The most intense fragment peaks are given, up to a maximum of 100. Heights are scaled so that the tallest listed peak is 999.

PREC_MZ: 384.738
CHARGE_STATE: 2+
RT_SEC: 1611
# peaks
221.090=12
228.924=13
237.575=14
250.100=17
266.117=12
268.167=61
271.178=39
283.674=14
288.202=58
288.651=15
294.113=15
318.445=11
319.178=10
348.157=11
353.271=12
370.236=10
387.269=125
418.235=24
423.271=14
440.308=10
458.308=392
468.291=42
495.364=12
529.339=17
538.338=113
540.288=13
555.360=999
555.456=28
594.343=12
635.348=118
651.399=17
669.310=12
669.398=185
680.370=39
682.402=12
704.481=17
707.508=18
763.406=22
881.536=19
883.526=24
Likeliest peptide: VNPAVIR
How sure: 0.99
Not ruled out: none found
Modified residues: none | Formula: C34H61N11O9 | Calculated monoisotopic mass: 767.4654 Da | Intensity explained: 76% | Bond coverage: 5 of 6 | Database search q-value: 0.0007 | Order taken from the database: I6-R7
Interpreted peaks: {"y2": 288.202, "y3": 387.269, "y4": 458.308, "y5": 555.360, "y6": 669.398, "y2-NH3": 271.178, "y5-NH3": 538.338, "internal PAV": 268.167}

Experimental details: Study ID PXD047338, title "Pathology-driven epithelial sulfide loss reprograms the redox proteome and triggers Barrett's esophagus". Taxon: Homo sapiens. Sample conditions: material: esophageal biopsy. Protease used: trypsin. Instrument for these spectra: timsTOF Pro 2.